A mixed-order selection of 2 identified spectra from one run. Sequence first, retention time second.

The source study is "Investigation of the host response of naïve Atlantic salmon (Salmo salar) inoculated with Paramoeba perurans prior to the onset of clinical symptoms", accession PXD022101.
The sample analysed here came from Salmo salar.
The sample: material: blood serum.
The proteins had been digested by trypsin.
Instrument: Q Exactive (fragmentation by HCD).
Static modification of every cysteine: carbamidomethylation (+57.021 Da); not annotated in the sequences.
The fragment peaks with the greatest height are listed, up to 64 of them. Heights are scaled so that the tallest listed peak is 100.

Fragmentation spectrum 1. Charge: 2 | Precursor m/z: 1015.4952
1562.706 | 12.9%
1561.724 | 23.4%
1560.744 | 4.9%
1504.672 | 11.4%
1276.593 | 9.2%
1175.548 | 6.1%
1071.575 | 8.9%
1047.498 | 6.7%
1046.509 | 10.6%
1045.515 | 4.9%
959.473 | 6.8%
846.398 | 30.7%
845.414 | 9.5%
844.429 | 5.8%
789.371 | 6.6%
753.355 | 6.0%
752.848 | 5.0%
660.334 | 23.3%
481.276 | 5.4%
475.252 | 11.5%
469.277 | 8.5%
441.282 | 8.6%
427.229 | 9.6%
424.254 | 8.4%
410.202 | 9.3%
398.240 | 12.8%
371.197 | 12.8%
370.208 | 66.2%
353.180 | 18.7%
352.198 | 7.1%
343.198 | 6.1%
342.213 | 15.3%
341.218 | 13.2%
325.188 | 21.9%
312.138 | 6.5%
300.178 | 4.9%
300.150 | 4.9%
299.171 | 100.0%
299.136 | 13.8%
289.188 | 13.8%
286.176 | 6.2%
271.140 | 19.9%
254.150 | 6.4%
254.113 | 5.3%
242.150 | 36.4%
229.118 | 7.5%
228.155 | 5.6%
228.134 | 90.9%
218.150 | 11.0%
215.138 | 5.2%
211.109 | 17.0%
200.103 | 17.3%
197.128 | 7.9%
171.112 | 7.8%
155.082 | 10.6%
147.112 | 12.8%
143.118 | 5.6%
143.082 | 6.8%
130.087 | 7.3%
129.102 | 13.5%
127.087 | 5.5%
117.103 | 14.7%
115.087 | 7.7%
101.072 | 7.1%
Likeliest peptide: VQAAVGPMTESLGEGQGQ(deam)AAK - 95%
Peaks accounted for: 299.17 b3; 228.13 b2; 370.21 b4; 242.15 internal AAV; 846.40 y9; 1561.72 y16; 660.33 y7; 325.19 internal AVGP; 271.14 internal QAA; 353.18 b4-NH3; 200.10 internal QA; 211.11 b2-NH3; 342.21 a4; 289.19 y3; 129.10 y1-H2O; 147.11 y1; 475.25 y5; 1504.67 y15; 218.15 y2; 1046.51 y11; 155.08 internal GP; 1276.59 y13; 441.28 a5; 469.28 b5; 171.11 internal AV; 115.09 internal AA-CO; 130.09 y1-NH3; 352.20 b4-H2O; 101.07 immonium Q; 143.08 internal AA; 959.47 y10; 789.37 y8; 254.15 internal VGP; 1175.55 y12; 753.36 y15 2+ iso1; 143.12 internal AV-CO; 127.09 internal GP-CO; 752.85 y15 2+
Elution time: 29.5 minutes

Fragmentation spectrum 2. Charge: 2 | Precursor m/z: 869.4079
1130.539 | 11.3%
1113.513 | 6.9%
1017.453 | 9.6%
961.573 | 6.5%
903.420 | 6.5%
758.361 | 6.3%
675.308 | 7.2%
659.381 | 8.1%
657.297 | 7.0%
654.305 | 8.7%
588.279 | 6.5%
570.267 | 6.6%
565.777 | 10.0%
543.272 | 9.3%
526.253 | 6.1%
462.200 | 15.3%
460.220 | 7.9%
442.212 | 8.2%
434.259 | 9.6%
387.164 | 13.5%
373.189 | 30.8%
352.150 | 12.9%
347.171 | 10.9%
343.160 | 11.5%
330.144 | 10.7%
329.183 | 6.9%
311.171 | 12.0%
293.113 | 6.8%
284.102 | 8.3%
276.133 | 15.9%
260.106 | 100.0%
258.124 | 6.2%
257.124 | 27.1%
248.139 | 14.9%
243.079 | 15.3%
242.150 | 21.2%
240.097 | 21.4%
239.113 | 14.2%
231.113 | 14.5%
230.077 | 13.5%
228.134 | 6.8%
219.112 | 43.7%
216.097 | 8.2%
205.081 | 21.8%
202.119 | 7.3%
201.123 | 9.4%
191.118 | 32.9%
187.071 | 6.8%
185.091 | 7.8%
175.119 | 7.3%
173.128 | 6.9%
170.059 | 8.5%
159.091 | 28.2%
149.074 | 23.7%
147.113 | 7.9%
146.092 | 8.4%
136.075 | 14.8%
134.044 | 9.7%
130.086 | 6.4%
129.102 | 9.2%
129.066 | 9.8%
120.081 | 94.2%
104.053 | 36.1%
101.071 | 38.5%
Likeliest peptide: MQLSQSLDNLQQFAD - 99%
Peaks accounted for: 260.11 b2; 120.08 immonium F; 219.11 internal FA; 101.07 immonium Q; 104.05 immonium M; 191.12 internal FA-CO; 373.19 b3; 257.12 internal QQ; 205.08 y2; 242.15 internal QL; 276.13 internal QF; 462.20 y4-H2O; 243.08 b2-NH3; 248.14 internal QF-CO; 230.08 internal DN; 352.15 y3; 311.17 internal QLS-H2O; 343.16 internal LDN; 1130.54 b10; 347.17 internal QFA; 134.04 y1; 1017.45 b9; 201.12 internal LS; 442.21 b4-H2O; 216.10 internal SQ; 460.22 b4; 675.31 b6; 657.30 b6-H2O; 1113.51 b10-NH3; 173.13 internal LS-CO; 329.18 internal QLS; 228.13 internal NL; 187.07 y2-H2O; 570.27 b5-H2O; 588.28 b5; 903.42 b8
Elution time: 47.5 minutes